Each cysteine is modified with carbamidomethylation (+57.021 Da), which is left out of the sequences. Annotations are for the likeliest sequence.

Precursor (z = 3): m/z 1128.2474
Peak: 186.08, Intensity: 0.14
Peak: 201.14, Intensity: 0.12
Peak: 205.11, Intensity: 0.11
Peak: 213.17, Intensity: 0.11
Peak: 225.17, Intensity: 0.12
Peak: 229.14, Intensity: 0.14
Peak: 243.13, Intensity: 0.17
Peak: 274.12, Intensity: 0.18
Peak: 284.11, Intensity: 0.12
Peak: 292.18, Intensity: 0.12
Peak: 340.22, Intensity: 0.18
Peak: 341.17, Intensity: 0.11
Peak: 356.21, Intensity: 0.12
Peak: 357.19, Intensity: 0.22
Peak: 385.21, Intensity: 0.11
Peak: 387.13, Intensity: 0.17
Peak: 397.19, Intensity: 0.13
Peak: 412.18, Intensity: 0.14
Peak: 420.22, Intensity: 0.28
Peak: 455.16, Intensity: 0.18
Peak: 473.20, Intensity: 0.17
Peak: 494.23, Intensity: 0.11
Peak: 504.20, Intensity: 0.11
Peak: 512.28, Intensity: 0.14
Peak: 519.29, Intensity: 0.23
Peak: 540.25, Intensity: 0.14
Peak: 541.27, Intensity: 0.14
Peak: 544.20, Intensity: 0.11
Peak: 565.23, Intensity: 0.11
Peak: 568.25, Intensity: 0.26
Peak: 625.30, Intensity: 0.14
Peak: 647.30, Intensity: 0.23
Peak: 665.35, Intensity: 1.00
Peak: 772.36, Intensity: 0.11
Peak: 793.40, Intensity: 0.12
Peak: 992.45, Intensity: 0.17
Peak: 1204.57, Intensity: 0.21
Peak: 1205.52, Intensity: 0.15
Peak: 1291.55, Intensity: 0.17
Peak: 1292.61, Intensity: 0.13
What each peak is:
y5	568.25
y6 +P	665.35
y7 +K	793.40
y7^2	397.19
y10 +AGA	992.45
y12 +PD	1204.57
y13 +S	1291.55
b2 +FG	205.11
b10^2	512.28
y2-NH3	229.14
y3-H2O	356.21
y3-NH3	357.19
y4-NH3	494.23
y6-H2O	647.30
b4-H2O	387.13
y12 M+1	1205.52
y13 M+1	1292.61
Candidate peptides: {"FGISEGMVMAAGPGGKDIFLLSPDAGAKPGHQVK": 0.60}

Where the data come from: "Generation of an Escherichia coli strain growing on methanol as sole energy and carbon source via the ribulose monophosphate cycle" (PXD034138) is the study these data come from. The material is from Escherichia coli. Sample conditions: material: cells. Cleavage enzyme: trypsin. Measurements were performed with Orbitrap Fusion Lumos as the instrument. Fragment m/z values are accurate only to about 0.5.